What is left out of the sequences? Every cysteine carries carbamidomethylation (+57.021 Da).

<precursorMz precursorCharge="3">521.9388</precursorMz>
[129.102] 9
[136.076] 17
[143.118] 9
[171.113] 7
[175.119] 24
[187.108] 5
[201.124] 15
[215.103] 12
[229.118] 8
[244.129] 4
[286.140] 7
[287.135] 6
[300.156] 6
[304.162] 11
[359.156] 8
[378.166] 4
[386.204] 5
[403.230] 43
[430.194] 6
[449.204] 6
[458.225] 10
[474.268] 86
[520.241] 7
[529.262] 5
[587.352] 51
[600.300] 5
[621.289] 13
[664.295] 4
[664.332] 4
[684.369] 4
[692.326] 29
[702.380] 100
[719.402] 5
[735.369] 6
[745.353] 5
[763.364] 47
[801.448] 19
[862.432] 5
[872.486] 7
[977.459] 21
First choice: DKDVYAAVDLAVER (confidence 99%)
Modifications: none
Formula: C68H110N18O24
Matched intensity: 94%
Cleavages seen: 12 of 13
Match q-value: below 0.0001
Species: Sulfurospirillum multivorans
Neutral mass: 1562.795 Da
Assigned peaks: 136.076 -> immonium Y, 143.118 -> internal AV-CO, 171.113 -> internal AV, 175.119 -> y1+, 187.108 -> internal DV-CO, 201.124 -> internal DL-CO, 215.103 -> internal DV, 229.118 -> internal DL, 244.129 -> b2+, 286.140 -> internal AVD, 287.135 -> y2-NH3+, 300.156 -> internal DLA, 304.162 -> y2+, 359.156 -> b3+, 378.166 -> internal DVY, 386.204 -> y3-NH3+, 403.230 -> y3+, 449.204 -> internal DVYA, 458.225 -> b4+, 474.268 -> y4+, 587.352 -> y5+, 621.289 -> b5+, 664.332 -> a6+, 684.369 -> y6-H2O+, 692.326 -> b6+, 702.380 -> y6+, 735.369 -> a7+, 745.353 -> b7-H2O+, 763.364 -> b7+, 801.448 -> y7+, 862.432 -> b8+, 872.486 -> y8+, 977.459 -> b9+

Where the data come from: Species in the dataset: Sulfurospirillum multivorans and Sulfurospirillum cavolei NBRC 109482. The sample: material: cells; extract: crude extract, short SDS gel cleanup. Proteins were digested with trypsin. Peptides were fragmented with HCD and the spectra were recorded on Orbitrap Fusion.